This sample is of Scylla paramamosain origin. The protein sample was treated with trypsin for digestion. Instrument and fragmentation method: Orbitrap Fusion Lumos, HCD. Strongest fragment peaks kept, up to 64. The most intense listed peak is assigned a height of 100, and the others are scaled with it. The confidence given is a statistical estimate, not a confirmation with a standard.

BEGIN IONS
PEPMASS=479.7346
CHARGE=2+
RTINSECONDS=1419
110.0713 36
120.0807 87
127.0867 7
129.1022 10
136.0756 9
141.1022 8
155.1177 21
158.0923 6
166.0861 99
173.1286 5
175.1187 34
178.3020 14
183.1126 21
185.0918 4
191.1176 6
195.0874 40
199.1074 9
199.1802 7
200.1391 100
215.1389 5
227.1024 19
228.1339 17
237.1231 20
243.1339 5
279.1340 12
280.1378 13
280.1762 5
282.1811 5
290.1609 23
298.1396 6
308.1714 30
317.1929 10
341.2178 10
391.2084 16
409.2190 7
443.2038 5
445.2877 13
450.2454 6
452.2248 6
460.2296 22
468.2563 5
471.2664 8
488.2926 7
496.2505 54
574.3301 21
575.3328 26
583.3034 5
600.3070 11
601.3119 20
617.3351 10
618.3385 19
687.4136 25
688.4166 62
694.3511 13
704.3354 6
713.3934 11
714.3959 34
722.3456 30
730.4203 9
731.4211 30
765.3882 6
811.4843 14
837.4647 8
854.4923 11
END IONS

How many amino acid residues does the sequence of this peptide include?
9 amino acid residues.

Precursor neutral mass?
957.455 Da, the result of (m/z minus 1.00728) times 2.

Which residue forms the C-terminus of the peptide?
Residue: phenylalanine (F).

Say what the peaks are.
ion	m/z
y1 +F	166.0861
y2 +A	237.1231
b2 +HG	195.0874
b3 +I	308.1714
b4 +T	409.2190
b5 +S	496.2505
b7 +PE	722.3456
b3-18	290.1609
b4-18	391.2084
b7-18	704.3354
a3	280.1762
a5	468.2563
a7	694.3511
int PEA	298.1396
immonium H	110.0713
immonium F	120.0807

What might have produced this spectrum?
HGITSPEAF
Certainty: 0.99

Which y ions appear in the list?
y1 and y2.

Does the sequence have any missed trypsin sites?
No missed sites.

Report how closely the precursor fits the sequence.
Taking 479.7351 as the calculated m/z, the error equals -1.0 ppm.